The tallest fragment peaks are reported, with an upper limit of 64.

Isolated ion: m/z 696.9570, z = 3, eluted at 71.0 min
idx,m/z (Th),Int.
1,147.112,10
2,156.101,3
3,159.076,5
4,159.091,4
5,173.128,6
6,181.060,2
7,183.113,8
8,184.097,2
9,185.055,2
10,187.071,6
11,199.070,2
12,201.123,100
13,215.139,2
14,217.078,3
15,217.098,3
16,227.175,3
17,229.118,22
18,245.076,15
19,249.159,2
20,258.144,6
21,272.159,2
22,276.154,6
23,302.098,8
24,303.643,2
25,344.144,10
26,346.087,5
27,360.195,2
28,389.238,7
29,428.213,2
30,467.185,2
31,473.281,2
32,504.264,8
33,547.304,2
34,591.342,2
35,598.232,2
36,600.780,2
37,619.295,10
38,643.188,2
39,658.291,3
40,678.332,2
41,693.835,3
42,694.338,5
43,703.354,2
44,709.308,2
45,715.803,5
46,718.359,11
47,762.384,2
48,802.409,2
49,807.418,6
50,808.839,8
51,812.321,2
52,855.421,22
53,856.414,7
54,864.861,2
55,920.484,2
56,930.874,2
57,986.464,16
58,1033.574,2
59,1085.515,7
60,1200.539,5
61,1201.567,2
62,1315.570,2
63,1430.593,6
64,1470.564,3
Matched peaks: y1 = 147.112; internal-EG-CO = 159.076; internal-EG = 187.071; a2 = 201.123; b2 = 229.118; internal-DE = 245.076; y2-H2O = 258.144; y2 = 276.154; internal-DEG = 302.098; b3 = 344.144; internal-DDD = 346.087; y3 = 389.238; y7^2+ = 428.213; internal-HVDD = 467.185; y4 = 504.264; y10^2+ = 600.780; y5 = 619.295; y11^2+ = 658.291; y12^2+ = 715.803; y6 = 718.359; y14^2+ = 808.839; y7 = 855.421; y16^2+ = 930.874; y8 = 986.464; y9 = 1085.515; y10 = 1200.539; y11 = 1315.570; y12 = 1430.593; b13 = 1470.564
Ranked matches:
1. DLDEGEDDDVMHVDDLEK - 99%
Precursor mass error: +0.7 ppm; Bond coverage: 15 of 17; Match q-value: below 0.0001; Protein match: DNA-directed RNA polymerase subunit beta (rpoB, Q8DS46); Location: 1152-1169; Species: Streptococcus mutans

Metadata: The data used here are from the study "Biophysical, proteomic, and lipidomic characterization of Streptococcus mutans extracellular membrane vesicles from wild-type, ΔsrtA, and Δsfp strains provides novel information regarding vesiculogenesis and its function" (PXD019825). Sampled organism(s): Streptococcus mutans serotype C. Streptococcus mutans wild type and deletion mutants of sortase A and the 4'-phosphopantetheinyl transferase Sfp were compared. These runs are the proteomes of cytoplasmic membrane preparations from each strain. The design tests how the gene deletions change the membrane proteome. Experimental condition: material: cytoplasmic membrane; medium: Terleckyj defined medium; genotype: srtA deletion. The digesting enzyme was trypsin. The instrument used was Q Exactive HF.